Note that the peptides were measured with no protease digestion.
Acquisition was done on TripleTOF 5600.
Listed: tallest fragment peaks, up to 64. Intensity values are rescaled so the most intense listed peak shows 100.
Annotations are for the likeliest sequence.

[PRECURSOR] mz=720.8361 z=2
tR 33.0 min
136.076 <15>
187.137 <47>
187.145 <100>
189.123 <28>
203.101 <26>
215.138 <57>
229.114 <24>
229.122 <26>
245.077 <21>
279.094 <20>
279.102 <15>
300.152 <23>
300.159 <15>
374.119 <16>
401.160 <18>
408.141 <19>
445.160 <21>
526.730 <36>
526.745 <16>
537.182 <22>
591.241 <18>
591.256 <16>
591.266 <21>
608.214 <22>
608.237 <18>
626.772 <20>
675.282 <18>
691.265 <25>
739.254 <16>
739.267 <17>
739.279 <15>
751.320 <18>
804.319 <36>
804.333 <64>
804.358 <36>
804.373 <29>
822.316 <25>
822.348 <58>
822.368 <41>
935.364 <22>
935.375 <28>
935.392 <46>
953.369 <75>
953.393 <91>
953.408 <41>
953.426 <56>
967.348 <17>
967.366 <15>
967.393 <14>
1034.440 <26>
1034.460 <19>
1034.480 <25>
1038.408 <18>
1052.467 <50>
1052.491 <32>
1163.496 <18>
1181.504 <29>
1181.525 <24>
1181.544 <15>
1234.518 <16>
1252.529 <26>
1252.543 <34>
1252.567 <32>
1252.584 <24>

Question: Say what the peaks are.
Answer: 189.123 -> y(2) +VA; 215.138 -> b(2) +TI; 751.320 -> b(6); 822.348 -> b(7) +A; 953.393 -> b(8) +M; 1052.467 -> b(9) +V; 1181.504 -> b(10) +E; 1252.543 -> b(11) +A; 804.333 -> b(7)-H2O; 935.375 -> b(8)-H2O; 1034.440 -> b(9)-H2O; 1163.496 -> b(10)-H2O; 1234.518 -> b(11)-H2O; 187.145 -> a(2); 300.159 -> int. VEA; 374.119 -> int. DEE; 408.141 -> int. YDE; 445.160 -> int. DEEA; 537.182 -> int. YDEE; 136.076 -> Imm-Y

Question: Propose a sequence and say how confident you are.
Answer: TIYDEEAMVEAVA
Assignment confidence: firm
Next best: none in contention